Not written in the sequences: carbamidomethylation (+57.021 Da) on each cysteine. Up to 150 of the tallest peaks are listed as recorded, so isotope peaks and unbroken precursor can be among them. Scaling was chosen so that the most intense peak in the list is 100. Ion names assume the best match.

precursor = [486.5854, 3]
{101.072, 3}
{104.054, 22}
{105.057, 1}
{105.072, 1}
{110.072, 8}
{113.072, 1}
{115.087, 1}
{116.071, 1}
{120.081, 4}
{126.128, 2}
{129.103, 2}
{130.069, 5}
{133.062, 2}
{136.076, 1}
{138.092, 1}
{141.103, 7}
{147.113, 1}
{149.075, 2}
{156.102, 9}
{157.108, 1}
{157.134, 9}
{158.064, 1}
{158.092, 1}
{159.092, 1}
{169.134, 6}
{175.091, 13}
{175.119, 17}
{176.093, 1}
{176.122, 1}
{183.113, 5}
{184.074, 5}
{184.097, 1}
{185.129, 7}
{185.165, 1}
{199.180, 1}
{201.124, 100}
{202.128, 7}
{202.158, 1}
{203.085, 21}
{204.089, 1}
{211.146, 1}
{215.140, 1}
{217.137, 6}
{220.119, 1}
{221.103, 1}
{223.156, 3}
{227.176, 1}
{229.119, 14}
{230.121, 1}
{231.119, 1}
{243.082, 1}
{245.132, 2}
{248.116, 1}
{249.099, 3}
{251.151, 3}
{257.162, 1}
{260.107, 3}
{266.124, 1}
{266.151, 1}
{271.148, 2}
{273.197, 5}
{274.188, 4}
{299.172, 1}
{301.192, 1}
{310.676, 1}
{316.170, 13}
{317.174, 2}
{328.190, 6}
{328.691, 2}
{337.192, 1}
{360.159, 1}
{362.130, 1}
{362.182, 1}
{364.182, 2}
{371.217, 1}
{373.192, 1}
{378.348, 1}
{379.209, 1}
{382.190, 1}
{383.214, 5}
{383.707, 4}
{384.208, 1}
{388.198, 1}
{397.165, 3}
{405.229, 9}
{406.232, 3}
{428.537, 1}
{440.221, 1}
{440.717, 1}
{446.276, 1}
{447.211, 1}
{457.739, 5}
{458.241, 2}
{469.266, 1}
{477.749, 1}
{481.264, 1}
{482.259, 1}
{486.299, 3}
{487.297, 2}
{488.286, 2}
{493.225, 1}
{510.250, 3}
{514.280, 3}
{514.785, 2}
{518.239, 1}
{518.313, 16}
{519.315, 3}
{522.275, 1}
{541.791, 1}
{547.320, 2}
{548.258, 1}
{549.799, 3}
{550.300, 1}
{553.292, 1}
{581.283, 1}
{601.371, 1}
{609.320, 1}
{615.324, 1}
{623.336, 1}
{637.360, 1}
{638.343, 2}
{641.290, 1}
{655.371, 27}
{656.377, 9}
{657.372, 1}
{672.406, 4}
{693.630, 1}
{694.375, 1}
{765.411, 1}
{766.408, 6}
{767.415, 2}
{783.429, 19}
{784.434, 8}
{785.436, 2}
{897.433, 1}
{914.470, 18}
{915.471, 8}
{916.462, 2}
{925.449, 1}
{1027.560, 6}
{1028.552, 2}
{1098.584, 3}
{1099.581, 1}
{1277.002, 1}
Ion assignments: 175.119 (y1 +R); 274.188 (y2 +V); 405.229 (y3 +M); 518.313 (y4 +L); 655.371 (y5 +H); 328.190 (y5^2); 783.429 (y6 +Q); 914.470 (y7 +M); 457.739 (y7^2); 1027.560 (y8 +L); 514.280 (y8^2); 1098.584 (y9 +A); 549.799 (y9^2); 615.324 (y10^2 +M); 229.119 (b2 +DI); 360.159 (b3 +M); 157.108 (y1-H2O); 158.092 (y1-NH3); 257.162 (y2-NH3); 388.198 (y3-NH3); 638.343 (y5-NH3); 766.408 (y6-NH3); 383.707 (y6-NH3^2); 201.124 (a2); 157.134 (int. AL-CO); 175.091 (int. MA-CO); 185.129 (int. AL); 203.085 (int. MA); 217.137 (int. IM-CO); 223.156 (int. HL-CO); 245.132 (int. IM); 251.151 (int. HL); 260.107 (int. MQ); 266.124 (int. QH); 316.170 (int. IMA); 373.192 (int. LMQ); 379.209 (int. QHL); 382.190 (int. HLM); 397.165 (int. MQH); 447.211 (int. MALM); 510.250 (int. LMQH); 101.072 (imm Q); 104.054 (imm M); 110.072 (imm H); 105.057 (imm M M+1); 176.093 (int. MA-CO M+1); 176.122 (y1 M+1); 202.128 (a2 M+1); 204.089 (int. MA M+1); 230.121 (b2 M+1); 317.174 (int. IMA M+1); 328.691 (y5^2 M+1); 384.208 (y6-NH3^2 M+1); 406.232 (y3 M+1); 458.241 (y7^2 M+1); 514.785 (y8^2 M+1); 519.315 (y4 M+1); 550.300 (y9^2 M+1); 656.377 (y5 M+1); 767.415 (y6-NH3 M+1); 784.434 (y6 M+1); 785.436 (y6 M+2); 915.471 (y7 M+1); 1099.581 (y9 M+1)
Ranking:
1. DIMALMQHLMVR - almost certain
Monoisotopic mass: 1456.7353 Da
Explained intensity: 78%
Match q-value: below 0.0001
Protein match: Dim2-associated protein 1 (dap-1, V5IMT0)
Taxon: Neurospora crassa
Measured neutral mass: 1456.734 Da
Residues whose order the peaks leave open: D1-I2

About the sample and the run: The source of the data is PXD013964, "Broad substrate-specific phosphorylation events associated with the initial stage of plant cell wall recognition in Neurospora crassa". The sample comes from Neurospora crassa. Peptides were generated by digestion with trypsin. The peptides were measured on Q Exactive.